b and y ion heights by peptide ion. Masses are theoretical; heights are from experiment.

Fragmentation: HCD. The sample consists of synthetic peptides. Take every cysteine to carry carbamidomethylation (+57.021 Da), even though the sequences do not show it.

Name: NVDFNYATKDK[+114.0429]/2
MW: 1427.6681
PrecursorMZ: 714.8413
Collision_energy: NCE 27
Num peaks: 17
214.119 56 b2
261.156 18 y1
329.146 44 b3
376.183 18 y2
476.214 9 b4
504.278 29 y3
590.257 6 b5
605.325 38 y4
608.286 7 y9++
657.820 25 y10++
676.362 69 y5
753.320 13 b6
839.426 44 y6
953.469 55 y7
1100.537 40 y8
1168.527 10 b10
1215.564 100 y9

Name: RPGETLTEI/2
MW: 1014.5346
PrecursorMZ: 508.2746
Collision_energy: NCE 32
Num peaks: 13
132.102 46 y1
254.161 5 b2
261.145 7 y2
271.140 2 b5++
327.682 2 b6++
362.192 5 y3
378.206 15 b7++
440.225 16 b4
442.727 8 b8++
541.273 40 b5
654.357 60 b6
755.405 68 b7
884.447 100 b8

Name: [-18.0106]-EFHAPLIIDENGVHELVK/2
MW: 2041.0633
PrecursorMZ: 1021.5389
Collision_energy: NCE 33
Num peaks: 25
147.113 3 y1
246.181 1 y2
359.265 3 y3
396.167 100 b3
467.204 54 b4
488.308 3 y4
564.257 3 b5
625.367 9 y5
677.341 10 b6
777.889 2 b14++
781.457 2 y7
790.425 4 b7
842.410 4 b15++
895.500 2 y8
898.952 2 b16++
903.509 2 b8
1018.536 1 b9
1024.542 3 y9
1139.569 4 y10
1252.653 6 y11
1261.621 1 b11
1365.737 3 y12
1417.711 1 b13
1575.874 12 y14
1646.911 1 y15

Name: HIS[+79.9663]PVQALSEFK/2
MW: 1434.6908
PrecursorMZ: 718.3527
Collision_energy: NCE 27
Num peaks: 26
147.113 17 y1
251.150 99 b2
294.181 48 y2
371.668 2 b6++
407.186 5 b7++
418.149 29 b3
423.224 8 y3
463.728 5 b8++
507.244 4 b9++
509.782 2 y9++
510.256 27 y4
614.270 14 b5
623.340 12 y5
649.823 6 y11++
694.377 22 y6
742.328 16 b6
813.365 17 b7
822.436 16 y7
921.504 5 y8
926.450 17 b8
1013.482 3 b9
1018.557 100 y9
1142.524 20 b10
1185.555 48 y10
1289.593 9 b11
1298.639 8 y11

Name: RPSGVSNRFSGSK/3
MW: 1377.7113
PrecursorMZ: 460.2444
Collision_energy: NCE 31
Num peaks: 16
147.113 23 y1
234.145 10 y2
291.166 6 y3
378.198 6 y4
398.215 23 b4
427.733 10 b8++
497.283 13 b5
525.267 6 y5
544.783 10 b10++
563.286 3 y11++
573.294 58 b11++
584.315 3 b6
611.812 19 y12++
616.810 100 b12++
882.443 10 y8
1125.565 3 y11